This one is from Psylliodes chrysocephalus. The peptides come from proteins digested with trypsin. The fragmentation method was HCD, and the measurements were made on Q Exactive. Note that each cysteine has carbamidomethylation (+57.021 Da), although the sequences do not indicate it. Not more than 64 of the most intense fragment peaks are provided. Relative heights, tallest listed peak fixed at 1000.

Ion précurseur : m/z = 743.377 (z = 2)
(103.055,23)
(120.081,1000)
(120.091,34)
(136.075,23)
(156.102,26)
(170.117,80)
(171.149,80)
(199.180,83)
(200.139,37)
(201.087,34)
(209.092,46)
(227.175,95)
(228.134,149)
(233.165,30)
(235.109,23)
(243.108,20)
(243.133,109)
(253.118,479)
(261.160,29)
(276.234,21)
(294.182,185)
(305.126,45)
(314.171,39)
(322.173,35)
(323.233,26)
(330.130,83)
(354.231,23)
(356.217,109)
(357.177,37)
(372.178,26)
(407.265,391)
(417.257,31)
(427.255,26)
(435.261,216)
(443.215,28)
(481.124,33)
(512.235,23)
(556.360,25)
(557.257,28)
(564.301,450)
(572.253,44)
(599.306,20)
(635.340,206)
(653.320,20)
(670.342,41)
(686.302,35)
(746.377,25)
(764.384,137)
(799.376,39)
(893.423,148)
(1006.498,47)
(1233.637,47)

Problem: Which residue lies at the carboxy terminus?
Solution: S (serine).

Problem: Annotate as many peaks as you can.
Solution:
| m/z | ion |
|---|---|
| 253.118 | y2+ |
| 209.092 | b2+ |
| 322.173 | b3+ |
| 435.261 | b4+ |
| 564.301 | b5+ |
| 635.340 | b6+ |
| 764.384 | b7+ |
| 893.423 | b8+ |
| 1006.498 | b9+ |
| 1233.637 | b11+ |
| 235.109 | y2-H2O+ |
| 746.377 | b7-H2O+ |
| 294.182 | a3+ |
| 407.265 | a4+ |
| 199.180 | internal-LL-CO |
| 200.139 | internal-LN-CO |
| 201.087 | internal-EA |
| 227.175 | internal-LL |
| 228.134 | internal-LN |
| 233.165 | internal-IF-CO |
| 243.133 | internal-LE |
| 261.160 | internal-IF |
| 314.171 | internal-LEA |
| 330.130 | internal-EAE |
| 356.217 | internal-LLE |
| 357.177 | internal-ELN |
| 372.178 | internal-EEL |
| 427.255 | internal-LLEA |
| 443.215 | internal-LEAE |
| 120.081 | imm. F |

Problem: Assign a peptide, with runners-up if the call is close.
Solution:
- (-17.03)-QPLLEAEELNIFS | 0.99

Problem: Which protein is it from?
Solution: Innexin (inx, A0A9P0D474), residues 402 to 414.

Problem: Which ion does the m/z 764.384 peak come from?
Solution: The peak at m/z 764.384 belongs to b7+, i.e. the first 7 residues (QPLLEAE), charge 1+.

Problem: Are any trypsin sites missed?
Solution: Zero.